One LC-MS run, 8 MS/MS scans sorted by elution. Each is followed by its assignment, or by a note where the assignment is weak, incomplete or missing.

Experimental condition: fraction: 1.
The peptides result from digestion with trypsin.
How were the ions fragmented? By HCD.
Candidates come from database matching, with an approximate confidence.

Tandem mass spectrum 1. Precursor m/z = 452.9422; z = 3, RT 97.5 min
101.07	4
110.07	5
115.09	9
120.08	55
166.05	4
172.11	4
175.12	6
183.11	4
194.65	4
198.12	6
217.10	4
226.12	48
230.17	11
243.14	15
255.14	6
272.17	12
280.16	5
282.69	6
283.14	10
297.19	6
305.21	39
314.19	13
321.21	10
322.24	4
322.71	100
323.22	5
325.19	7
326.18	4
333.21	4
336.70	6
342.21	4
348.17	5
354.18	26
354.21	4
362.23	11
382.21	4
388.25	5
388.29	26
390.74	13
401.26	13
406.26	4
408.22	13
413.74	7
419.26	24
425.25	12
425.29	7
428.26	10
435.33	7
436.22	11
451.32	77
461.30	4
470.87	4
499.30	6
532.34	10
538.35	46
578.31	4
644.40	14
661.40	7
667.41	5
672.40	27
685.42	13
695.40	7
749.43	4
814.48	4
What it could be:
* (tmtpro)-NLS(-h2o)AFSK(tmtpro), probable
Error: -0.8 ppm
Residues whose order the peaks leave open: S3-A4
Peaks accounted for:
101.07	4	n/a
110.07	5	n/a
115.09	9	n/a
120.08	55	Imm-F
166.05	4	n/a
172.11	4	n/a
175.12	6	n/a
183.11	4	n/a
194.65	4	n/a
198.12	6	n/a
217.10	4	n/a
226.12	48	n/a
230.17	11	n/a
243.14	15	n/a
255.14	6	n/a
272.17	12	n/a
280.16	5	n/a
282.69	6	n/a
283.14	10	n/a
297.19	6	n/a
305.21	39	whole tag
314.19	13	n/a
321.21	10	n/a
322.24	4	n/a
322.71	100	n/a
323.22	5	n/a
325.19	7	n/a
326.18	4	n/a
333.21	4	n/a
336.70	6	n/a
342.21	4	n/a
348.17	5	n/a
354.18	26	n/a
354.21	4	n/a
362.23	11	n/a
382.21	4	n/a
388.25	5	n/a
388.29	26	n/a
390.74	13	n/a
401.26	13	n/a
406.26	4	n/a
408.22	13	n/a
413.74	7	n/a
419.26	24	b1+
425.25	12	n/a
425.29	7	n/a
428.26	10	n/a
435.33	7	n/a
436.22	11	n/a
451.32	77	y1+
461.30	4	n/a
470.87	4	n/a
499.30	6	n/a
532.34	10	b2+
538.35	46	y2+
578.31	4	n/a
644.40	14	a4+
661.40	7	n/a
667.41	5	y3-H2O+
672.40	27	b4+
685.42	13	y3+
695.40	7	n/a
749.43	4	n/a
814.48	4	n/a

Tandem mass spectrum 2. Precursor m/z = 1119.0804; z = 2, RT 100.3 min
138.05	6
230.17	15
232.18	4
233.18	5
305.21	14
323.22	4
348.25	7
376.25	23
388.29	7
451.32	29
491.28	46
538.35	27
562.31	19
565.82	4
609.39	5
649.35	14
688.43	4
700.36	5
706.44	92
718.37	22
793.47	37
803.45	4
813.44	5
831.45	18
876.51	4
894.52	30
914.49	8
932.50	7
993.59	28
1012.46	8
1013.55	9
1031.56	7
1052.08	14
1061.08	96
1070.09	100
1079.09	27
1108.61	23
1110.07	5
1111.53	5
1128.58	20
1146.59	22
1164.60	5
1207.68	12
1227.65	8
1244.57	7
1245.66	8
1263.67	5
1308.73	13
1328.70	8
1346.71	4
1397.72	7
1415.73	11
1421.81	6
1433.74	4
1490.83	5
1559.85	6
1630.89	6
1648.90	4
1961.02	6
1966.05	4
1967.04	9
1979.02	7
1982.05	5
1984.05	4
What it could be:
* (tmtpro)-ADASS(ph)LTVDVTSPASK(tmtpro), confident
Error: -1.0 ppm
Residues whose order the peaks leave open: none
Peaks accounted for:
138.05	6	n/a
230.17	15	n/a
232.18	4	n/a
233.18	5	n/a
305.21	14	whole tag
323.22	4	n/a
348.25	7	a1+
376.25	23	b1+
388.29	7	n/a
451.32	29	y1+
491.28	46	b2+
538.35	27	y2+
562.31	19	b3+
565.82	4	n/a
609.39	5	y3+
649.35	14	b4+
688.43	4	y4-H2O+
700.36	5	n/a
706.44	92	y4+
718.37	22	b5-H3PO4+
793.47	37	y5+
803.45	4	n/a
813.44	5	n/a
831.45	18	b6-H3PO4+
876.51	4	y6-H2O+
894.52	30	y6+
914.49	8	n/a
932.50	7	b7-H3PO4+
993.59	28	y7+
1012.46	8	b7-H2O+
1013.55	9	n/a
1031.56	7	b8-H3PO4+
1052.08	14	n/a
1061.08	96	n/a
1070.09	100	parent-H3PO4++
1079.09	27	n/a
1108.61	23	y8+
1110.07	5	parent-H2O++
1111.53	5	b8-H2O+
1128.58	20	n/a
1146.59	22	b9-H3PO4+
1164.60	5	n/a
1207.68	12	y9+
1227.65	8	n/a
1244.57	7	b9+
1245.66	8	b10-H3PO4+
1263.67	5	n/a
1308.73	13	y10+
1328.70	8	n/a
1346.71	4	b11-H3PO4+
1397.72	7	n/a
1415.73	11	n/a
1421.81	6	y11+
1433.74	4	b12-H3PO4+
1490.83	5	y12-H3PO4+
1559.85	6	n/a
1630.89	6	n/a
1648.90	4	y14-H3PO4+
1961.02	6	n/a
1966.05	4	n/a
1967.04	9	n/a
1979.02	7	n/a
1982.05	5	n/a
1984.05	4	n/a

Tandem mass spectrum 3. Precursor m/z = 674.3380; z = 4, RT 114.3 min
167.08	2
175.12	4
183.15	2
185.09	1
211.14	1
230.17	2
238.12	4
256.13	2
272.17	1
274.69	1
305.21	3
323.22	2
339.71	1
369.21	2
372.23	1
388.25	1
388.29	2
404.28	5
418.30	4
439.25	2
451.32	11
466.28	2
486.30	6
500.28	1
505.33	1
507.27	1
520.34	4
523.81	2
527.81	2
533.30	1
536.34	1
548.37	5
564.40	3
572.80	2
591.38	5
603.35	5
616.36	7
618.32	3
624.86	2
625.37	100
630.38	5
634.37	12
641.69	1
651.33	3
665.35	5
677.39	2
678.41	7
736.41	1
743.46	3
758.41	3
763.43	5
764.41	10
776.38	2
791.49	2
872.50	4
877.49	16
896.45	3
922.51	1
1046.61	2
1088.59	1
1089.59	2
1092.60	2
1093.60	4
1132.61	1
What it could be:
* (tmtpro)-VPEIEVTVEGPNNSS(ph)PQTSAVR, possible
* (tmtpro)-VPEIEVT(ph)VEGPNNSSPQTSAVR, unlikely
* (tmtpro)-VPEIEVTVEGPNNS(ph)SPQTSAVR, unlikely
Peaks accounted for (best match):
167.08	2	n/a
175.12	4	y1+
183.15	2	n/a
185.09	1	n/a
211.14	1	n/a
230.17	2	n/a
238.12	4	n/a
256.13	2	n/a
272.17	1	n/a
274.69	1	n/a
305.21	3	whole tag
323.22	2	n/a
339.71	1	n/a
369.21	2	n/a
372.23	1	n/a
388.25	1	n/a
388.29	2	n/a
404.28	5	b1+
418.30	4	n/a
439.25	2	n/a
451.32	11	n/a
466.28	2	n/a
486.30	6	n/a
500.28	1	n/a
505.33	1	n/a
507.27	1	n/a
520.34	4	n/a
523.81	2	n/a
527.81	2	n/a
533.30	1	y5+
536.34	1	n/a
548.37	5	n/a
564.40	3	n/a
572.80	2	n/a
591.38	5	n/a
603.35	5	n/a
616.36	7	n/a
618.32	3	n/a
624.86	2	n/a
625.37	100	n/a
630.38	5	b3+
634.37	12	n/a
641.69	1	n/a
651.33	3	n/a
665.35	5	n/a
677.39	2	n/a
678.41	7	n/a
736.41	1	n/a
743.46	3	b4+
758.41	3	y7+
763.43	5	n/a
764.41	10	n/a
776.38	2	n/a
791.49	2	n/a
872.50	4	b5+
877.49	16	n/a
896.45	3	n/a
922.51	1	n/a
1046.61	2	n/a
1088.59	1	n/a
1089.59	2	n/a
1092.60	2	n/a
1093.60	4	n/a
1132.61	1	n/a

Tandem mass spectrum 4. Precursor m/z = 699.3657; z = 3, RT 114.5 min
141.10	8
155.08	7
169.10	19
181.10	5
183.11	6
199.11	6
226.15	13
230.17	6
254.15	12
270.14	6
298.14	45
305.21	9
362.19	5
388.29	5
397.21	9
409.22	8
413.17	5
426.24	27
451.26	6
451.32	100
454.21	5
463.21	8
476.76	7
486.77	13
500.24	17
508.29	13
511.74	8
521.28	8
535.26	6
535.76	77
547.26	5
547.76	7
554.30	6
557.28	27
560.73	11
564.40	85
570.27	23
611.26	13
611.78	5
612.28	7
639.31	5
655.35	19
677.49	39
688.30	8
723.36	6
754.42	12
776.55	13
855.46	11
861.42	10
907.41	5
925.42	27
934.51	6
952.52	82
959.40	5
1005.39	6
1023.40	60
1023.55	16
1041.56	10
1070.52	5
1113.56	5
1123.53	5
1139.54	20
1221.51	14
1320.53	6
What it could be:
* (tmtpro)-T(ph)M(ox)STSDPAEVLIK(tmtpro), possible
* (tmtpro)-TM(ox)S(ph)TSDPAEVLIK(tmtpro), possible
* (tmtpro)-TM(ox)ST(ph)SDPAEVLIK(tmtpro), unlikely
Peaks accounted for (best match):
141.10	8	n/a
155.08	7	n/a
169.10	19	n/a
181.10	5	n/a
183.11	6	n/a
199.11	6	n/a
226.15	13	n/a
230.17	6	n/a
254.15	12	n/a
270.14	6	n/a
298.14	45	internal PAE
305.21	9	whole tag
362.19	5	n/a
388.29	5	n/a
397.21	9	internal PAEV
409.22	8	n/a
413.17	5	internal DPAE
426.24	27	n/a
451.26	6	n/a
451.32	100	y1+
454.21	5	n/a
463.21	8	n/a
476.76	7	n/a
486.77	13	n/a
500.24	17	n/a
508.29	13	n/a
511.74	8	n/a
521.28	8	n/a
535.26	6	n/a
535.76	77	n/a
547.26	5	n/a
547.76	7	n/a
554.30	6	n/a
557.28	27	n/a
560.73	11	n/a
564.40	85	y2+
570.27	23	n/a
611.26	13	n/a
611.78	5	n/a
612.28	7	n/a
639.31	5	n/a
655.35	19	n/a
677.49	39	y3+
688.30	8	n/a
723.36	6	b4-H3PO4+
754.42	12	n/a
776.55	13	y4+
855.46	11	n/a
861.42	10	n/a
907.41	5	n/a
925.42	27	b6-H3PO4+
934.51	6	n/a
952.52	82	n/a
959.40	5	b6-CH4SO+
1005.39	6	b6-H2O+
1023.40	60	b6+
1023.55	16	n/a
1041.56	10	n/a
1070.52	5	n/a
1113.56	5	n/a
1123.53	5	n/a
1139.54	20	n/a
1221.51	14	n/a
1320.53	6	b9+

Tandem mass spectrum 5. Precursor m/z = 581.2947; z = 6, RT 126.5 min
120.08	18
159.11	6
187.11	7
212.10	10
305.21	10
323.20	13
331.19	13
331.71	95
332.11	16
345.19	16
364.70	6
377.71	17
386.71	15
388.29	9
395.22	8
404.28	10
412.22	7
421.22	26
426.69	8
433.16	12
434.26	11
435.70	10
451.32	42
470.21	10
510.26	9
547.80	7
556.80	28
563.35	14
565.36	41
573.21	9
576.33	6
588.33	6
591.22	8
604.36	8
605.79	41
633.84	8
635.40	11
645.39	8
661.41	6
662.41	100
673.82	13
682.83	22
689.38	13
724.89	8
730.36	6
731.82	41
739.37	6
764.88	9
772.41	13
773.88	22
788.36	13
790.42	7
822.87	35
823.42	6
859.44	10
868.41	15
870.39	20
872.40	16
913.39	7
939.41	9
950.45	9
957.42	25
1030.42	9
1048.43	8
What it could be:
* (tmtpro)-EVSS(ph)RPST(ph)PGLSVVSGISATSEDIPNK(tmtpro), unlikely
* (tmtpro)-EVS(ph)SRPST(ph)PGLSVVSGISATSEDIPNK(tmtpro), unlikely
* (tmtpro)-EVSSRPS(ph)T(ph)PGLSVVSGISATSEDIPNK(tmtpro), unlikely
* (tmtpro)-EVSS(ph)RPS(ph)TPGLSVVSGISATSEDIPNK(tmtpro), unlikely
Peaks accounted for (best match):
120.08	18	n/a
159.11	6	internal VS-CO
187.11	7	internal VS
212.10	10	internal PN
305.21	10	whole tag
323.20	13	y3-NH3++
331.19	13	n/a
331.71	95	y3++
332.11	16	internal SED
345.19	16	n/a
364.70	6	n/a
377.71	17	n/a
386.71	15	n/a
388.29	9	n/a
395.22	8	n/a
404.28	10	n/a
412.22	7	n/a
421.22	26	n/a
426.69	8	n/a
433.16	12	internal TSED
434.26	11	b1+
435.70	10	n/a
451.32	42	y1+
470.21	10	n/a
510.26	9	n/a
547.80	7	n/a
556.80	28	n/a
563.35	14	n/a
565.36	41	y2+
573.21	9	n/a
576.33	6	n/a
588.33	6	n/a
591.22	8	n/a
604.36	8	n/a
605.79	41	b8-H3PO4++
633.84	8	n/a
635.40	11	n/a
645.39	8	y3-NH3+
661.41	6	n/a
662.41	100	y3+
673.82	13	n/a
682.83	22	b10-H3PO4++
689.38	13	b4-H3PO4+
724.89	8	n/a
730.36	6	n/a
731.82	41	b10++
739.37	6	b11-H3PO4++
764.88	9	n/a
772.41	13	n/a
773.88	22	n/a
788.36	13	b11++
790.42	7	n/a
822.87	35	b12-H2O++
823.42	6	n/a
859.44	10	n/a
868.41	15	n/a
870.39	20	n/a
872.40	16	b13-H2O++
913.39	7	n/a
939.41	9	n/a
950.45	9	n/a
957.42	25	n/a
1030.42	9	n/a
1048.43	8	n/a

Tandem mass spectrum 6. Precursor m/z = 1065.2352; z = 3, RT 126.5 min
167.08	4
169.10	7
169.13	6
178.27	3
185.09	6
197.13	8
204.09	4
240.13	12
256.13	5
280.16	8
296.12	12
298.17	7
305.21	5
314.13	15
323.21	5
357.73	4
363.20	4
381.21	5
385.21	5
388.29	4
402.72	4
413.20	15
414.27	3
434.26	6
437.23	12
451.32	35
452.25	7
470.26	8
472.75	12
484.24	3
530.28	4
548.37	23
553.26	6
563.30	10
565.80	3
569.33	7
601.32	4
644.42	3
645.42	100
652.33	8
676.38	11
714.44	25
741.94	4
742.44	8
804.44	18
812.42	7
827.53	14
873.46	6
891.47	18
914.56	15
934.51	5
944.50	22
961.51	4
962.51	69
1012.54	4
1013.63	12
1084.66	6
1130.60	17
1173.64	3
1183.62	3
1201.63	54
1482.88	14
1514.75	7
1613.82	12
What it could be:
* (tmtpro)-EELQSAPAAPSEVPVTTAVSLS(ph)PPK(tmtpro), confident
Error: +0.7 ppm
Residues whose order the peaks leave open: P7-A8, P10-E12, P14-V19, S20-L21
Peaks accounted for:
167.08	4	internal PS-H2O
169.10	7	internal AP
169.13	6	internal VP-CO
178.27	3	n/a
185.09	6	internal PS
197.13	8	internal VP
204.09	4	n/a
240.13	12	internal APA
256.13	5	internal SAP
280.16	8	internal PVT-H2O
296.12	12	internal PSE-H2O
298.17	7	internal PVT
305.21	5	whole tag
314.13	15	internal PSE
323.21	5	y3++
357.73	4	y4-H3PO4++
363.20	4	n/a
381.21	5	n/a
385.21	5	n/a
388.29	4	n/a
402.72	4	n/a
413.20	15	internal PSEV
414.27	3	y5-H3PO4++
434.26	6	b1+
437.23	12	n/a
451.32	35	y1+
452.25	7	n/a
470.26	8	internal PVTTA
472.75	12	n/a
484.24	3	n/a
530.28	4	n/a
548.37	23	y2+
553.26	6	internal PAAPSE
563.30	10	b2+
565.80	3	n/a
569.33	7	internal PVTTAV
601.32	4	n/a
644.42	3	n/a
645.42	100	y3+
652.33	8	n/a
676.38	11	b3+
714.44	25	y4-H3PO4+
741.94	4	y12-H3PO4++
742.44	8	n/a
804.44	18	b4+
812.42	7	y4+
827.53	14	y5-H3PO4+
873.46	6	b5-H2O+
891.47	18	b5+
914.56	15	y6-H3PO4+
934.51	5	a6+
944.50	22	b6-H2O+
961.51	4	n/a
962.51	69	b6+
1012.54	4	y6+
1013.63	12	y7-H3PO4+
1084.66	6	y8-H3PO4+
1130.60	17	b8+
1173.64	3	a9+
1183.62	3	b9-H2O+
1201.63	54	b9+
1482.88	14	y12-H3PO4+
1514.75	7	b12+
1613.82	12	b13+

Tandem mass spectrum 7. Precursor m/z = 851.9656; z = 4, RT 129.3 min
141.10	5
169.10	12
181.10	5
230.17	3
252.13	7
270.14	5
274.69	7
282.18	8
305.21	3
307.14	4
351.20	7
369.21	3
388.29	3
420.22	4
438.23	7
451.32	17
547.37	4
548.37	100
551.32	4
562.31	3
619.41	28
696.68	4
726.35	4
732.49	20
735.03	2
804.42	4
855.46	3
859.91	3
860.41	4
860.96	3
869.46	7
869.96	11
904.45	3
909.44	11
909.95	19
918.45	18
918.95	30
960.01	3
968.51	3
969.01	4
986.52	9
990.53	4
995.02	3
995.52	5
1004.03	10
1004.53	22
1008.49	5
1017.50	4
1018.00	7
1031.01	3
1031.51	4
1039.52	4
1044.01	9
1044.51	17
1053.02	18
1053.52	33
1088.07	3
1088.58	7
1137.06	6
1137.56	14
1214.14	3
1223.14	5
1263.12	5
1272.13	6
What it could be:
* (tmtpro)-QEGGQIS(ph)PNRPTSVPTAPALSSIIAPK(tmtpro), possible
* (tmtpro)-QEGGQISPNRPTS(ph)VPTAPALSSIIAPK(tmtpro), unlikely
* (tmtpro)-QEGGQISPNRPT(ph)SVPTAPALSSIIAPK(tmtpro), unlikely
Peaks accounted for (best match):
141.10	5	internal AP-CO
169.10	12	internal AP
181.10	5	n/a
230.17	3	n/a
252.13	7	internal PTA-H2O
270.14	5	internal PTA
274.69	7	y2++
282.18	8	internal PAL
305.21	3	whole tag
307.14	4	n/a
351.20	7	n/a
369.21	3	internal VPTA
388.29	3	n/a
420.22	4	n/a
438.23	7	internal PTAPA
451.32	17	y1+
547.37	4	n/a
548.37	100	y2+
551.32	4	internal PTAPAL
562.31	3	b2+
619.41	28	y3+
696.68	4	n/a
726.35	4	b10++
732.49	20	y4+
735.03	2	n/a
804.42	4	b5+
855.46	3	n/a
859.91	3	b13-H2O++
860.41	4	b13-NH3++
860.96	3	n/a
869.46	7	b14-H3PO4++
869.96	11	b14-H3PO4++ isotope
904.45	3	n/a
909.44	11	b14-H2O++
909.95	19	b14-NH3++
918.45	18	b14++
918.95	30	b14++ isotope
960.01	3	n/a
968.51	3	b16-H3PO4++
969.01	4	b16-H3PO4++ isotope
986.52	9	b7-H3PO4+
990.53	4	n/a
995.02	3	n/a
995.52	5	n/a
1004.03	10	b17-H3PO4++
1004.53	22	b17-H3PO4++ isotope
1008.49	5	b16-H2O++
1017.50	4	b16++
1018.00	7	b16++ isotope
1031.01	3	n/a
1031.51	4	n/a
1039.52	4	n/a
1044.01	9	b17-H2O++
1044.51	17	b17-NH3++
1053.02	18	b17++
1053.52	33	b17++ isotope
1088.07	3	b19-H3PO4++
1088.58	7	b19-H3PO4++ isotope
1137.06	6	b19++
1137.56	14	b19++ isotope
1214.14	3	n/a
1223.14	5	n/a
1263.12	5	n/a
1272.13	6	b22-NH3++

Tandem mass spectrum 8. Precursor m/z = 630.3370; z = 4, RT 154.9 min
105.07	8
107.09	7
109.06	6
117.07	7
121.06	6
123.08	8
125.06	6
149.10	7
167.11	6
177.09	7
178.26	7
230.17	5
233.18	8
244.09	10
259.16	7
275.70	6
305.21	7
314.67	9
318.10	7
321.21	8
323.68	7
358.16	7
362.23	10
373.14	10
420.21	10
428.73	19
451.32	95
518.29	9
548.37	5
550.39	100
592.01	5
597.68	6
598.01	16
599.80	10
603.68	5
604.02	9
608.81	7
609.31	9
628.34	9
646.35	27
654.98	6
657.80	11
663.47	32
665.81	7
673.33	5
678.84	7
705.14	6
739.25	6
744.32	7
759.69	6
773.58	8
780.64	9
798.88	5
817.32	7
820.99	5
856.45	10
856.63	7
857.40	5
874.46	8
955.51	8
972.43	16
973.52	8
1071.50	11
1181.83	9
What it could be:
* (tmtpro)-GS(ph)SQLDVNEEVEALIVK(tmtpro), possible
* (tmtpro)-GSS(ph)QLDVNEEVEALIVK(tmtpro), possible
Peaks accounted for (best match):
105.07	8	n/a
107.09	7	n/a
109.06	6	n/a
117.07	7	n/a
121.06	6	n/a
123.08	8	n/a
125.06	6	n/a
149.10	7	n/a
167.11	6	n/a
177.09	7	n/a
178.26	7	n/a
230.17	5	n/a
233.18	8	n/a
244.09	10	internal NE
259.16	7	n/a
275.70	6	y2++
305.21	7	whole tag
314.67	9	n/a
318.10	7	n/a
321.21	8	n/a
323.68	7	n/a
358.16	7	internal EEV
362.23	10	b1+
373.14	10	internal NEE
420.21	10	n/a
428.73	19	n/a
451.32	95	y1+
518.29	9	b3-H3PO4+
548.37	5	n/a
550.39	100	y2+
592.01	5	n/a
597.68	6	n/a
598.01	16	n/a
599.80	10	n/a
603.68	5	n/a
604.02	9	n/a
608.81	7	n/a
609.31	9	n/a
628.34	9	n/a
646.35	27	b4-H3PO4+
654.98	6	n/a
657.80	11	n/a
663.47	32	y3+
665.81	7	n/a
673.33	5	n/a
678.84	7	n/a
705.14	6	n/a
739.25	6	n/a
744.32	7	b4+
759.69	6	n/a
773.58	8	n/a
780.64	9	n/a
798.88	5	n/a
817.32	7	n/a
820.99	5	n/a
856.45	10	n/a
856.63	7	n/a
857.40	5	b5+
874.46	8	b6-H3PO4+
955.51	8	n/a
972.43	16	b6+
973.52	8	b7-H3PO4+
1071.50	11	b7+
1181.83	9	n/a